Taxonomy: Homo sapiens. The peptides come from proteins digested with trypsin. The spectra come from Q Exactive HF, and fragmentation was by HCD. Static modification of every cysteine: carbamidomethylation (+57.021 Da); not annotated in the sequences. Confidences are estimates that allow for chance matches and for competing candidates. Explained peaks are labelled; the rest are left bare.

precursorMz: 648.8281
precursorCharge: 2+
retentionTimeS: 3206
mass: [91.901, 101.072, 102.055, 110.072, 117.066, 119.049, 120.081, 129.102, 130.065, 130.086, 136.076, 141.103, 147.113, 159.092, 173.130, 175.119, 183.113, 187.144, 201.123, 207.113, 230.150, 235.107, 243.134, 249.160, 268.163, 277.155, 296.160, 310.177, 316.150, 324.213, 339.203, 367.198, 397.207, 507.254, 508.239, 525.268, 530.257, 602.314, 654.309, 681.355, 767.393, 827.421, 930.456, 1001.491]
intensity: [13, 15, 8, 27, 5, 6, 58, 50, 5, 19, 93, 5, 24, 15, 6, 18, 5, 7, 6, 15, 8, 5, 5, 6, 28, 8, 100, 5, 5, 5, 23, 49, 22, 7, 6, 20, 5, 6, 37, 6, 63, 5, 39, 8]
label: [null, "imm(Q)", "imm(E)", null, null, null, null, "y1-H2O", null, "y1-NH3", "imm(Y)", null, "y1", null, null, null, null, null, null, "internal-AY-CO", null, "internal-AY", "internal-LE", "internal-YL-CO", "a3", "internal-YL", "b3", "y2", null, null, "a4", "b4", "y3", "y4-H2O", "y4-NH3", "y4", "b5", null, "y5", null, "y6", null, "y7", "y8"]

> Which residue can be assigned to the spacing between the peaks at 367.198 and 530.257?
A residue mass of 163.063, that of tyrosine (Y), matches the observed gap of 163.059.

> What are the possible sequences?
(-17.03)-QALAYLEQSYK
Conf.: 99%

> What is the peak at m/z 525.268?
The ion at m/z 525.268 is y4, corresponding to the last 4 residues (QSYK), charge 1+.